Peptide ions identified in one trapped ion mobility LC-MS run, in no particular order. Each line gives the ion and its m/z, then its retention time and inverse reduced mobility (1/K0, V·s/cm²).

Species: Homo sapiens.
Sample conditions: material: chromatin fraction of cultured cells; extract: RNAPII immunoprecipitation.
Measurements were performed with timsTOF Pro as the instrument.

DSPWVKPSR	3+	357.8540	12.9	0.728
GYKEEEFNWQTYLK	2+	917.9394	30.7	1.131
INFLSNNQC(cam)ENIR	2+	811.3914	23.9	1.009
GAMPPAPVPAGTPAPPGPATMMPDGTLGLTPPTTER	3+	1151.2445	38.1	1.063
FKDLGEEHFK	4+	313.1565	13.4	0.678
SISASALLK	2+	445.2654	22.7	0.776
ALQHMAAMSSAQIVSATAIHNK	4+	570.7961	22.6	0.850
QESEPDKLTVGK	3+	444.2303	11.0	0.778
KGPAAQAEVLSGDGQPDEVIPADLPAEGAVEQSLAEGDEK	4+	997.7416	34.0	1.117
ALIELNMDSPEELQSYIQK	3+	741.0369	39.0	0.916
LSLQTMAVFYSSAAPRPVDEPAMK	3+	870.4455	36.3	0.970
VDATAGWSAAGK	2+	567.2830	16.1	0.849
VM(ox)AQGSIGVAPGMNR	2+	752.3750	17.4	0.967
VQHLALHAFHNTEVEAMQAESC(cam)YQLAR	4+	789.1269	26.8	0.984
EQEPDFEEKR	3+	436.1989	10.6	0.750
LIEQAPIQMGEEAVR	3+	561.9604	27.0	0.833
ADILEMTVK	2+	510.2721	26.7	0.809
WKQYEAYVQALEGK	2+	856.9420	28.7	1.075
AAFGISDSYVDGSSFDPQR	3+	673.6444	30.5	0.917
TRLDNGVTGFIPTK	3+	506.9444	23.4	0.777
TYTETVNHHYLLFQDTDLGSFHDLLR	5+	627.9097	34.8	0.896
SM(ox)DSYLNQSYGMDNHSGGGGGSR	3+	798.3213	16.1	0.932
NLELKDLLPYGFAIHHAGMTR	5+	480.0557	34.2	0.807
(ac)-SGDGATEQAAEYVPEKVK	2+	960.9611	20.9	1.135
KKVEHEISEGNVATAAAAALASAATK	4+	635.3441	27.7	0.928
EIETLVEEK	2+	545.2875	18.7	0.852
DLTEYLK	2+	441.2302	27.2	0.778
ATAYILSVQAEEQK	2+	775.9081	23.8	1.013
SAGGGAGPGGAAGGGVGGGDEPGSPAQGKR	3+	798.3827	10.3	0.868
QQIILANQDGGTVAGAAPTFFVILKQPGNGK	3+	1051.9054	38.9	1.252
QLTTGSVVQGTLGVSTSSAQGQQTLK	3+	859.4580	26.5	1.108
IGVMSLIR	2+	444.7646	30.6	0.790
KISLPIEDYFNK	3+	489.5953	31.5	0.739
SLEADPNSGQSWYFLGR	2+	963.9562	33.6	1.142
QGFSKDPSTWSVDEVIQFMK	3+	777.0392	41.7	0.885
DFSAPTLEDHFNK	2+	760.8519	24.0	1.006
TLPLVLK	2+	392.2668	26.6	0.791
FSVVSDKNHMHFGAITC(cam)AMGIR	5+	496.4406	27.3	0.842
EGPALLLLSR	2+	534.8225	33.1	0.849
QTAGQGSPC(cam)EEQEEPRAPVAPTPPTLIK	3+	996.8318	23.7	0.982
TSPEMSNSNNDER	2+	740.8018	6.8	0.930
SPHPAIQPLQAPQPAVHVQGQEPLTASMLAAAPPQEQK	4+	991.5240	29.4	1.036
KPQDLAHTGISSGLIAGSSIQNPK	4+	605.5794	22.6	0.910
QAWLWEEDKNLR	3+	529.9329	26.7	0.809
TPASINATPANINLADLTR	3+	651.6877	32.7	0.897
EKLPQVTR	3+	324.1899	11.0	0.679
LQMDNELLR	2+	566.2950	24.4	0.859
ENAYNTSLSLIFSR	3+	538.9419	35.1	0.805
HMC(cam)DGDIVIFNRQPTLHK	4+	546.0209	20.8	0.797
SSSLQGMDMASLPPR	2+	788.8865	26.0	1.013
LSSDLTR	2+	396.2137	10.5	0.731
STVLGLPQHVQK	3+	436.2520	17.4	0.724
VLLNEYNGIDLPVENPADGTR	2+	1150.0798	33.9	1.224
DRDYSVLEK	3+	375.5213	13.6	0.710
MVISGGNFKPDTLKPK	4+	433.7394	19.4	0.789
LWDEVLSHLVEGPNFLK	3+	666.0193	42.7	0.842
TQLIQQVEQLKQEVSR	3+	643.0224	31.4	0.862
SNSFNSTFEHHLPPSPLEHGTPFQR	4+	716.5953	25.7	0.974
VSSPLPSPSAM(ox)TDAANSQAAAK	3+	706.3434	17.8	0.907
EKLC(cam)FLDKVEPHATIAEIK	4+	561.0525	25.9	0.866
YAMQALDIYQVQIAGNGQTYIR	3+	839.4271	37.3	1.023
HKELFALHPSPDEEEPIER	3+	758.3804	19.5	0.892
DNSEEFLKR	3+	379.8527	14.1	0.709
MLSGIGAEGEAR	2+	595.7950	16.8	0.880
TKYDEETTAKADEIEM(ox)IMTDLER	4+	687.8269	36.7	0.909
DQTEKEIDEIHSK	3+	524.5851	11.9	0.795